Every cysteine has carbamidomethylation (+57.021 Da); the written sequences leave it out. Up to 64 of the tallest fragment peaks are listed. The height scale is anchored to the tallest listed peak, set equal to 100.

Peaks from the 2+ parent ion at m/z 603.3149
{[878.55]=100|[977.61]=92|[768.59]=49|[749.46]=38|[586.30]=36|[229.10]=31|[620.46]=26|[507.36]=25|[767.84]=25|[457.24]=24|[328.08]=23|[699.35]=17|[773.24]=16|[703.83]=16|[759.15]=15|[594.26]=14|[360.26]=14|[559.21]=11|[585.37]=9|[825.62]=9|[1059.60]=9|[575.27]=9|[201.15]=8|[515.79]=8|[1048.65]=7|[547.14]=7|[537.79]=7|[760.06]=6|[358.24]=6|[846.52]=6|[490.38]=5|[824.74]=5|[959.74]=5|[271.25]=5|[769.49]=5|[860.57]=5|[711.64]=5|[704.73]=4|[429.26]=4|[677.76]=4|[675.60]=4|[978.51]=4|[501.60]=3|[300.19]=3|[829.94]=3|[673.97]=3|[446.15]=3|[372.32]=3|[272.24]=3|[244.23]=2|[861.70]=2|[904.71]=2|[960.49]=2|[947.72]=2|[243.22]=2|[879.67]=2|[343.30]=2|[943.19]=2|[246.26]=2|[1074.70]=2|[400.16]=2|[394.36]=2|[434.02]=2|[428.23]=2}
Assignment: [Delta:H(2)C(2)]-MAVEEIFNVK
Estimated confidence: good, 85%
Mods: an acetaldehyde adduct on the N-terminus | Monoisotopic mass: 1204.6162 Da | Precursor mass error: -0.8 ppm | Explained intensity: 66% | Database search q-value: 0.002 | Precursor neutral mass: 1204.615 Da | Stretches of unproven order: none
What each peak is: {"201.15": "a2", "229.10": "b2", "246.26": "y2", "300.19": "a3", "328.08": "b3", "360.26": "y3", "429.26": "a4", "457.24": "b4", "490.38": "y4-NH3", "507.36": "y4", "515.79": "y9-H2O++", "586.30": "b5", "594.26": "parent-H2O++", "620.46": "y5", "699.35": "b6", "749.46": "y6", "846.52": "b7", "860.57": "y7-H2O", "861.70": "y7-H2O M+1", "878.55": "y7", "879.67": "y7 M+1", "960.49": "b8", "977.61": "y8", "978.51": "y8 M+1", "1048.65": "y9", "1059.60": "b9"}

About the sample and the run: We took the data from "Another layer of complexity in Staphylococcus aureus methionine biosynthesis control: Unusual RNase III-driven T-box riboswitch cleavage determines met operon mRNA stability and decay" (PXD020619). The biological source of the sample is Staphylococcus aureus subsp. aureus str. Newman. Recorded for this sample: strain: Newman; material: cells; medium: chemically defined medium without methionine; treatment: methionine addition after methionine deprivation; dose: 10 mM methionine. The proteins were cleaved with trypsin. Fragment m/z values are accurate only to about 0.5.